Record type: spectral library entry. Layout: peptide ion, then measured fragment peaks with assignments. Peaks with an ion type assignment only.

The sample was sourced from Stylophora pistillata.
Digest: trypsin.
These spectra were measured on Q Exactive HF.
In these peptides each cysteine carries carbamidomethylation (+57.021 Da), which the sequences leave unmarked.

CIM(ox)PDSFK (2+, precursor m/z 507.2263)
246.127:9999 "a2"
593.293:6586 "y5"
740.329:4148 "y6"
676.331:3718 "y6-CH4SO"
274.122:2820 "b2"
129.102:2729 "y1-H2O"
381.213:2585 "y3"
120.081:1820 "immonium F"
147.113:1655 "y1"
133.043:1570 "a1"
130.086:1111 "y1-NH3"
421.157:1043 "b3"
475.226:1034 "precursor-CH4SO++"
357.160:821 "b3-CH4SO"
722.318:663 "y6-H2O"
496.238:640 "y4"
360.122:536 "internal M(ox)PD"
294.181:534 "y2"
Match confidence: secure

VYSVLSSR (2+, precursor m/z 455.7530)
648.367:9999 "y6"
136.076:4841 "immonium Y"
235.144:4538 "a2"
811.431:2396 "y7"
462.267:2235 "y4"
561.335:1452 "y5"
263.139:1216 "b2"
332.159:1044 "b3-H2O"
349.183:748 "y3"
793.419:556 "y7-H2O"
630.356:501 "y6-H2O"
175.119:415 "y1"
350.171:385 "b3"
159.113:369 "internal SV-CO"
445.240:238 "y4-NH3"
251.103:216 "internal YS"
187.108:207 "internal SV"
223.108:182 "internal YS-CO"
158.092:170 "y1-NH3"
Match confidence: secure

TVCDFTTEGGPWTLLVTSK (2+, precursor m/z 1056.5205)
1158.650:9999 "y11"
1388.746:6943 "y13"
1489.785:6518 "y14"
276.064:4672 "internal CD"
1287.692:4304 "y12"
173.128:4062 "a2"
201.123:3723 "b2"
335.192:3581 "y3"
434.260:3564 "y4"
147.112:3518 "y1"
1101.622:3388 "y10"
1044.609:3281 "y9"
120.081:3186 "immonium F"
547.345:2873 "y5"
423.133:2593 "internal CDF"
129.102:2534 "y1-H2O"
215.139:1929 "internal TL"
Match confidence: secure

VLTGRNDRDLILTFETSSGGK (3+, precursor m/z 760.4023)
129.102:9999 "y1-H2O"
754.400:6356 "precursor-H2O+++"
514.268:5678 "b9++"
872.473:5512 "b15++"
261.155:4970 "y3"
147.113:4810 "y1"
120.081:4413 "immonium F"
204.134:4218 "y2"
1067.053:3679 "b20++"
1038.537:3533 "b19++"
762.405:3379 "y14++"
536.267:3077 "y6"
185.165:2963 "a2"
1026.512:2953 "y10"
913.424:2765 "y9"
756.403:2762 "b7"
1010.029:2750 "b18++"
966.516:2744 "b17++"
348.187:2609 "y4"
1025.518:2284 "y19-NH3++"
808.448:2257 "b14++ isotope"
130.086:2254 "y1-NH3"
435.219:2118 "y5"
807.951:2023 "b14++"
922.995:1870 "b16++"
570.808:1798 "b10++"
734.411:1712 "b13++"
Match confidence: secure